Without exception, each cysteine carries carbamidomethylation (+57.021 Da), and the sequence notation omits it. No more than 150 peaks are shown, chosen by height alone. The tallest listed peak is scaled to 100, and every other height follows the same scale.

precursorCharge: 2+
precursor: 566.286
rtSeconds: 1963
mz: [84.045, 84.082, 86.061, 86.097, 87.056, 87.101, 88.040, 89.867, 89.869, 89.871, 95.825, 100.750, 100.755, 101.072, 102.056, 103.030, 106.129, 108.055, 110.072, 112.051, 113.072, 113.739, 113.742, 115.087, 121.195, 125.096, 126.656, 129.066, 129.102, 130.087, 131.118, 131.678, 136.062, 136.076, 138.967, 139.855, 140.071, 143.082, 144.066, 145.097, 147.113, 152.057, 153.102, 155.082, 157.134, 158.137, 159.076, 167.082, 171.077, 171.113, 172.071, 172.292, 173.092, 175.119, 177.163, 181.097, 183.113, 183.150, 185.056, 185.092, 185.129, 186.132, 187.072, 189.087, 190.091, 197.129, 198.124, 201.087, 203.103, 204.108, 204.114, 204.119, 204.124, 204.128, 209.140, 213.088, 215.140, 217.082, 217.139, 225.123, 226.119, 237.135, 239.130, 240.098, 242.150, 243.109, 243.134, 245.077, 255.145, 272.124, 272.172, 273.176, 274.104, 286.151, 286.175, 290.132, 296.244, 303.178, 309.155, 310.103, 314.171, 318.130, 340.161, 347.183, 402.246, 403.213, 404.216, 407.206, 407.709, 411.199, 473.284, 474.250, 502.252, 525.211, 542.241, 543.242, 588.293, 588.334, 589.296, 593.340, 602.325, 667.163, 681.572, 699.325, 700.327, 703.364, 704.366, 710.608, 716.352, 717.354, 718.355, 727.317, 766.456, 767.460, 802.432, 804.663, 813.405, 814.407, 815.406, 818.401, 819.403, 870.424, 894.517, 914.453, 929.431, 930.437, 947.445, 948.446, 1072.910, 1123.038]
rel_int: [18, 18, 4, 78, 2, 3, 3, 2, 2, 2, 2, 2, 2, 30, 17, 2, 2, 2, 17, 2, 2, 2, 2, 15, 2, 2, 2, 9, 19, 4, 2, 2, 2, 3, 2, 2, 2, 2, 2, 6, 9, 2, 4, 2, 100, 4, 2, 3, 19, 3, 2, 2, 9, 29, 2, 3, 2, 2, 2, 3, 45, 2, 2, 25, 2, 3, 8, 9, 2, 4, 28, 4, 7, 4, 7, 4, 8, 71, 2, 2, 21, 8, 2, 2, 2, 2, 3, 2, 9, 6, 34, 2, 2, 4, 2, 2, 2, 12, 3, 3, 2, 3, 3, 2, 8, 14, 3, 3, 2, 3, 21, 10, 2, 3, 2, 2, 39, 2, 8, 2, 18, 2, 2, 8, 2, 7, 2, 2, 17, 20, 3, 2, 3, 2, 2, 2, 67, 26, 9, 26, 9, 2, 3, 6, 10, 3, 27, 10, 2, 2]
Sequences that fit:
* ALETDEAVQR - 99%
Modifications: none | Chemical formula: C46H78N14O19 | Monoisotopic mass: 1130.5568 Da | Intensity explained: 39% | Backbone bonds with an ion: 8 of 9 | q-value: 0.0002
Peak labels: 175.119 y1 +R; 303.178 y2 +Q; 402.246 y3 +V; 473.284 y4 +A; 602.325 y5 +E; 717.354 y6 +D; 818.401 y7 +T; 947.445 y8 +E; 185.129 b2 +AL; 314.171 b3 +E; 286.151 y2-NH3; 929.431 y8-H2O; 157.134 a2; 286.175 a3; 84.045 immonium E-H2O; 86.097 immonium L/I; 88.040 immonium D; 101.072 immonium Q; 102.056 immonium E; 87.101 immonium L/I iso1; 158.137 a2 iso1; 186.132 b2 iso1; 718.355 y6 iso1; 819.403 y7 iso1; 930.437 y8-H2O iso1; 948.446 y8 iso1
Probable second peptide in the scan: TDTPQNAMPR, charge 2, m/z 565.77; its peaks: 217.082 b2; 272.172 y2; 318.130 b3; 403.213 y3; 474.250 y4; 543.242 b5; 588.293 y5; 716.352 y6; 813.405 y7; 914.453 y8

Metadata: Cleaved with trypsin. Source instrument: Q Exactive.